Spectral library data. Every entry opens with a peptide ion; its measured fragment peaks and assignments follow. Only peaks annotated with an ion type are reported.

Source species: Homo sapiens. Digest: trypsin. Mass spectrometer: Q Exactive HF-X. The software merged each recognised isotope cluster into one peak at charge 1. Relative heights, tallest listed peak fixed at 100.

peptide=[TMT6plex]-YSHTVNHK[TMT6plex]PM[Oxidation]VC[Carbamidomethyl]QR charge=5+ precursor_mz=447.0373
110.071  56% imm(H)
158.093  2% y1-NH3
175.119  10% y1
230.171  100% whole tag
245.096  3% int. PM[Oxidation]
286.152  2% y2-NH3
303.178  3% y2
350.685  10% b4-H2O²⁺
365.239  3% a1
393.234  7% b1
462.255  2% b2-H2O
463.209  8% y3
480.266  10% b2
562.278  11% y4
589.331  14% a3
617.326  14% b3
645.315  12% y5-CH4SO
709.314  2% y5
718.374  14% b4
742.368  26% y6-CH4SO
799.432  5% b5-H2O
806.366  9% y6
817.442  4% b5
903.490  3% a6
913.475  12% b6-H2O
931.486  17% b6
1040.549  7% a7
1050.536  6% b7-H2O
1068.546  3% b7
1099.628  4% y7-CH4SO
1407.788  4% b8-H2O
1425.803  5% b8
Probability: 0.99

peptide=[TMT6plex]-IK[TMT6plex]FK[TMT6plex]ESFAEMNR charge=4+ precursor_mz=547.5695
102.055  10% imm(E)
104.053  8% imm(M)
112.087  12% imm(R-NH3)
120.081  24% imm(F)
158.093  9% y1-NH3
175.119  48% y1
230.171  100% whole tag
315.260  7% a1
343.255  8% b1
420.203  12% y3
854.385  8% y7
1333.885  8% b5
1420.917  13% b6
1539.991  16% a7
1567.985  13% b7
1639.025  15% b8
1768.065  28% b9
Probability: 0.99

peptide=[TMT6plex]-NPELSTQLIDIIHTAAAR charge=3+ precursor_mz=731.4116
101.071  32% imm(Q)
102.055  28% imm(E)
110.072  68% imm(H)
175.119  96% y1
230.171  100% whole tag
344.214  55% b1
388.231  15% y4
489.281  40% y5
542.316  17% a3
570.310  90% b3
626.339  48% y6
683.395  77% b4
739.423  36% y7
752.417  30% b5-H2O
770.427  35% b5
852.511  20% y8
853.461  26% b6-H2O
967.535  49% y9
999.533  30% b7
1080.619  25% y10
1112.619  18% b8
Probability: 0.99

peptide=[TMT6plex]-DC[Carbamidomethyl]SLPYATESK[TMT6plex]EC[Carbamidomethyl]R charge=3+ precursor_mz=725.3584
112.087  9% imm(R-NH3)
133.043  9% imm(C(cam))
136.076  10% imm(Y)
158.093  6% y1-NH3
175.120  36% y1
230.171  86% whole tag
233.129  20% int. PY-CO
248.071  5% int. C[Carbamidomethyl]S
261.124  15% int. PY
332.162  10% int. PYA
335.151  49% y2
345.198  36% b1
477.234  10% a2
505.230  20% b2
564.267  21% a3
574.252  13% b3-H2O
592.261  71% b3
677.352  38% a4
687.337  14% b4-H2O
705.346  100% b4
802.400  8% b5
891.457  8% y5-NH3
908.485  26% y5
965.463  13% b6
1036.507  8% b7
1121.549  7% y7-NH3
1138.576  20% y7
1209.613  18% y8
1372.674  8% y9
1452.706  13% y10-NH3
1469.730  91% y10
Probability: 0.99

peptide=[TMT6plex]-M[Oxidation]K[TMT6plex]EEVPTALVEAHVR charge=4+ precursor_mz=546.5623
102.055  9% imm(E)
110.071  47% imm(H)
158.093  7% y1-NH3
175.119  45% y1
206.127  7% y3²⁺
209.104  11% int. AH
230.171  100% whole tag
274.188  10% y2
338.147  12% int. EAH
394.217  13% y3-NH3
411.247  13% y3
437.216  8% int. VEAH
482.284  43% y4
593.317  11% y5-H2O
611.327  57% y5
710.396  36% y6
799.510  7% b3-CH4SO
823.481  12% y7
863.508  18% b3
894.517  6% y8
928.552  57% b4-CH4SO
992.551  69% b4
1027.621  53% b5-CH4SO
1063.623  20% a5
1091.620  81% b5
1124.672  11% b6-CH4SO
1225.722  36% b7-CH4SO
1271.710  34% b7-H2O
1289.721  31% b7
1296.763  41% b8-CH4SO
1332.762  7% a8
1342.746  11% b8-H2O
1360.758  32% b8
Probability: 0.99